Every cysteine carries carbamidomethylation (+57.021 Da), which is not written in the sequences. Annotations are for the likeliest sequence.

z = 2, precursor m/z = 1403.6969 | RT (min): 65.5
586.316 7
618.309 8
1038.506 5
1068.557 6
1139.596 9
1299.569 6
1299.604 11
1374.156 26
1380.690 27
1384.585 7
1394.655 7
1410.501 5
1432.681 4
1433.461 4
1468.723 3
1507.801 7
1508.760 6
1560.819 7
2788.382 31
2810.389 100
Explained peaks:
  586.316 y6
  1068.557 y11
  1139.596 y12
  1507.801 y16
  1299.604 b14
  1560.819 y17-H2O
  1038.506 b11-H2O
  1394.655 parent-H2O++
First choice: EGEDISALLAGGDAPAAEAPKADAPAAEAK [60%]; or anything else [40%]
Measured neutral mass: 2805.379 Da

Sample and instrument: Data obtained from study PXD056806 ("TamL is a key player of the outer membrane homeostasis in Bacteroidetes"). The sample was prepared from Flavobacterium johnsoniae. Experimental condition: medium: CYE medium. Enzyme: trypsin. The instrument in this experiment was timsTOF Pro.